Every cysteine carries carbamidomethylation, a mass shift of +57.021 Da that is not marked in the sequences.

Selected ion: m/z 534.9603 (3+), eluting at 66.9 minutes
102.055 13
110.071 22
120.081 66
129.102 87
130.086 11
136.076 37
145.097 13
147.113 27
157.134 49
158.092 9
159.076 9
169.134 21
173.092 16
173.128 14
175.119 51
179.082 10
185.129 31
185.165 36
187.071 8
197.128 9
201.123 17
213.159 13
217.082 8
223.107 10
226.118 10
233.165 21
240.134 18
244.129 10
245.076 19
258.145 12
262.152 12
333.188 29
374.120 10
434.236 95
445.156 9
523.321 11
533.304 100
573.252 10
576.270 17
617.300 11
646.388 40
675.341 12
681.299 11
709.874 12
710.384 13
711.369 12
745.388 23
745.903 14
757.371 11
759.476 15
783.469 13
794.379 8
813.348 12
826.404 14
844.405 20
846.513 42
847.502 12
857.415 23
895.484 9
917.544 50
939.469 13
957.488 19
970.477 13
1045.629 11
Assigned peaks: 102.055 imm E, 157.134 a2+, 158.092 y1-NH3+, 159.076 int AS, 173.128 int SL-CO, 175.119 y1+, 185.129 b2+, 185.165 int IV-CO, 187.071 int AD, 201.123 int SL, 213.159 int IV, 217.082 int DE-CO, 240.134 int EK-H2O, 245.076 int DE, 258.145 int EK, 333.188 y3+, 374.120 int DEE, 434.236 y4+, 445.156 int ADEE, 523.321 y10++, 533.304 y5+, 646.388 y6+, 709.874 y13++, 745.388 y14++, 757.371 b7+, 759.476 y7+, 826.404 b8-H2O+, 844.405 b8+, 846.513 y8+, 917.544 y9+, 939.469 b9-H2O+, 957.488 b9+, 1045.629 y10+
Top candidate: IADEEKASLIVTGTR - 99%
PTMs: none; Elemental formula: C68H119N19O25; Calculated monoisotopic mass: 1601.8625 Da; Precursor error: -2.1 ppm; Intensity explained: 59%; Source protein: UspA domain-containing protein (DPMN_118415, A0A9D4JLN6); Position in protein: 79-93

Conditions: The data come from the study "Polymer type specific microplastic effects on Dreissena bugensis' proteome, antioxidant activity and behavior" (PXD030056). The sample was prepared from Dreissena rostriformis bugensis. Recorded for this sample: material: digestive gland. Peptides were generated by digestion with trypsin. Recorded on Q Exactive HF-X.